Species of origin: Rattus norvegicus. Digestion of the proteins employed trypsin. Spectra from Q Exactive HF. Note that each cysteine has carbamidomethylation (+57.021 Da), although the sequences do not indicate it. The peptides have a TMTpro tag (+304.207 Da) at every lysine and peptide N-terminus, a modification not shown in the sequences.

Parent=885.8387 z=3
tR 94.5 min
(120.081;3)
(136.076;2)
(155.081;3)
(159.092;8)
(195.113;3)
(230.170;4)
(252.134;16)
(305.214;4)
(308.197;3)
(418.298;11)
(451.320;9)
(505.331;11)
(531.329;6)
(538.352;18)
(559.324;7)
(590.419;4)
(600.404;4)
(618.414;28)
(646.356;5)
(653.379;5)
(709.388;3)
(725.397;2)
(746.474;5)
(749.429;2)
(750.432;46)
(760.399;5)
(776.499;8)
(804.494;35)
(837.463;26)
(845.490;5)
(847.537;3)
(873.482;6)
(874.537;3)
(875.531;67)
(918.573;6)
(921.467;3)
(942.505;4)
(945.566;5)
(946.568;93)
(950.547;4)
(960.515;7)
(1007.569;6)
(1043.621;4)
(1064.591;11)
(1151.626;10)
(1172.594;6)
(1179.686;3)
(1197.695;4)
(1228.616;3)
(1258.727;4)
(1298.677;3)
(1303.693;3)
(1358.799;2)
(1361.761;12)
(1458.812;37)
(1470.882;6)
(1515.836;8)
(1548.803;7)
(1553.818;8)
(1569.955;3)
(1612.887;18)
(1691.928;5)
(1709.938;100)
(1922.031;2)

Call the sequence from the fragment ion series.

The precursor's neutral mass is 2654.494 Da, given m/z 885.8387 and charge 3+.

y series, read from the C-terminus, starting from water plus a proton (19.018):
y1 451.320: +432.302 = K(+304.21)
y2 538.352: +87.032 = S
y3 653.379: +115.027 = D
y4 750.432: +97.053 = P
y5 837.463: +87.031 = S
y6 950.547: +113.084 = L/I
y7 1007.569: +57.022 = G
y8 1064.591: +57.022 = G
y9 1151.626: +87.035 = S
y11 1361.761: +210.135 = a gap (could be L/I + P, in either order)
y12 1458.812: +97.051 = P
y13 1515.836: +57.024 = G
y14 1612.887: +97.051 = P
y15 1709.938: +97.051 = P
Gap from the last y ion to MH+: 945.56 = a gap of unknown composition

Start at 1.007 (a proton) and follow the b series from the N-terminus:
b1 418.298: +417.291 = L/I with the terminal +304.21
b2 505.331: +87.033 = S
b3 618.414: +113.083 = L/I
b4 804.494: +186.080 = W
b5 875.531: +71.037 = A
b6 946.568: +71.037 = A
b7 1043.621: +97.053 = P
b9 1197.695: +154.074 = a gap (could be G + P, in either order)

Putting the steps together: LSLWAAPPGP[gap 210.135]SGGLSPDSK. This is not a full sequence. L stands for leucine or isoleucine, which have the same mass.

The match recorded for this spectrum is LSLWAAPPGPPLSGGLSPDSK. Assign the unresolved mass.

Gap 210.135 -> PL (210.137)
Total: 2654.493 Da calculated, 2654.494 Da from the precursor.

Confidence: 0.99
What each peak is: 155.081 [int PG]; 159.092 [imm W]; 195.113 [int PP]; 252.134 [int PPG]; 305.214 [intact tag]; 308.197 [int PPL]; 418.298 [b1]; 451.320 [y1]; 505.331 [b2]; 538.352 [y2]; 559.324 [int PPGPPL]; 590.419 [a3]; 600.404 [b3-18]; 618.414 [b3]; 653.379 [y3]; 750.432 [y4]; 776.499 [a4]; 804.494 [b4]; 837.463 [y5]; 847.537 [a5]; 875.531 [b5]; 918.573 [a6]; 946.568 [b6]; 950.547 [y6]; 1007.569 [y7]; 1043.621 [b7]; 1064.591 [y8]; 1151.626 [y9]; 1179.686 [b9-18]; 1197.695 [b9]; 1361.761 [y11]; 1458.812 [y12]; 1515.836 [y13]; 1612.887 [y14]; 1691.928 [y15-18]; 1709.938 [y15]